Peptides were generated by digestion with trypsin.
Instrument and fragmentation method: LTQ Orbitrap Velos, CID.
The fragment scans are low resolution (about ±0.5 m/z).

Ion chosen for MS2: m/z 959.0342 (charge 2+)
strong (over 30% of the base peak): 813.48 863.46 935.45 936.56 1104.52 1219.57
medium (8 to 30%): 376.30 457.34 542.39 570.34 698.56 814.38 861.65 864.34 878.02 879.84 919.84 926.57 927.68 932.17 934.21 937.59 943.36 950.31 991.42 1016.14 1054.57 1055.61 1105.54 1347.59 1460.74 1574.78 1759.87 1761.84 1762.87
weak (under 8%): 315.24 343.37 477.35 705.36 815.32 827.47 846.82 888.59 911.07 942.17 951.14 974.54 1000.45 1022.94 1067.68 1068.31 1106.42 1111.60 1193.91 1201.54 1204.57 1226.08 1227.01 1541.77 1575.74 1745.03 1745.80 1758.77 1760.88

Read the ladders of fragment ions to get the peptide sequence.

The precursor has m/z 959.0342 and charge 2+, which gives a neutral mass of 1916.054 Da.

y series, read from the C-terminus, starting from water plus a proton (19.018):
y1 376.30: +357.28 = K(+229.16)
y2 477.35: +101.05 = T
y3 705.36: +228.01 = C(+125.05)
y5 863.46: +158.10 = maybe A + S, or G + T; order not shown
y6 991.42: +127.96 = Q
y7 1104.52: +113.10 = L/I
y8 1219.57: +115.05 = D
y9 1347.59: +128.02 = Q
y10 1460.74: +113.15 = L/I
y11 1574.78: +114.04 = N
Delta (MH+ - last y): 342.28 = L/I with the terminal +229.16

In the b series, reading runs from the N-terminus and begins at a proton (1.007):
b1 343.37: +342.36 = L/I with the terminal +229.16
b2 457.34: +113.97 = N
b3 570.34: +113.00 = L/I
b4 698.56: +128.22 = Q
b5 813.48: +114.92 = D
b6 926.57: +113.09 = L/I
b7 1054.57: +128.00 = Q
b8 1111.60: +57.03 = G
b ion 1541.77: +430.17 = an unread stretch
MH+ minus water minus the last b ion: 357.28 = K(+229.16)

Across the two ladders, b 1111.60 to the complement of y 705.36: 101.11 = T

Match: [+229.1629]-INLQDLQGTC[+125.0477]TK[+229.1629], calculated mass 1916.044 Da. The steps do not tell L from I, so the letters chosen there are not shown by the ladders.

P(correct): 99%
Fragment ions:
315.24  a1
343.37  b1
376.30  y1
457.34  b2
477.35  y2
542.39  a3
570.34  b3
698.56  b4
705.36  y3
813.48  b5
814.38  b5 isotope
863.46  y5
864.34  y5 isotope
926.57  b6
927.68  b6 isotope
950.31  prec-H2O(2+)
974.54  y6-NH3
991.42  y6
1054.57  b7
1055.61  b7 isotope
1104.52  y7
1105.54  y7 isotope
1111.60  b8
1201.54  y8-H2O
1219.57  y8
1347.59  y9
1460.74  y10
1541.77  b11
1574.78  y11
1575.74  y11 isotope